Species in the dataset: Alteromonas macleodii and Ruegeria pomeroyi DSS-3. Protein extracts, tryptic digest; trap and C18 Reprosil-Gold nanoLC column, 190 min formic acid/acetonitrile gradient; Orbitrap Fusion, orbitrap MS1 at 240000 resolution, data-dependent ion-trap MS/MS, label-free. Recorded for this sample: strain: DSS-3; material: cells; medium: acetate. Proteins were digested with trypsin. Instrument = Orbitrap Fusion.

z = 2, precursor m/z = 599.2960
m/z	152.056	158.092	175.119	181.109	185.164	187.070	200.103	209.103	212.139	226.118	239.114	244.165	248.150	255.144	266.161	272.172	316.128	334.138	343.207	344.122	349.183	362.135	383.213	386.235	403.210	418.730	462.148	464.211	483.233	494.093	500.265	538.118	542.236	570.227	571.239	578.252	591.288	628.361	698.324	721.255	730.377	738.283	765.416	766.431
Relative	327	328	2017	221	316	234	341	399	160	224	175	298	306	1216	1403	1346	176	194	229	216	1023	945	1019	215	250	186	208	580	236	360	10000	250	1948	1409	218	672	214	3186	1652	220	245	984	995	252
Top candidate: [Gln->pyro-Glu]-QSYAHKPMPR
Confidence: 99%
Molecular formula: C53H80N16O14S
Calculated monoisotopic mass: 1196.5761 Da
Intensity explained: 78%
Backbone bonds with an ion: 7 of 9
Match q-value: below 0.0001
Protein's organism: Ruegeria pomeroyi
Observed mass: 1196.577 Da
Assigned peaks: 158.092 -> y1-NH3+; 175.119 -> y1+; 181.109 -> int(AH-CO); 209.103 -> int(AH); 255.144 -> y2-NH3+; 266.161 -> int(HK); 272.172 -> y2+; 334.138 -> a3+; 344.122 -> b3-H2O+; 362.135 -> b3+; 383.213 -> y6++; 403.210 -> y3+; 418.730 -> y7++; 483.233 -> y4-NH3+; 500.265 -> y4+; 542.236 -> a5+; 570.227 -> b5+; 628.361 -> y5+; 698.324 -> b6+; 765.416 -> y6+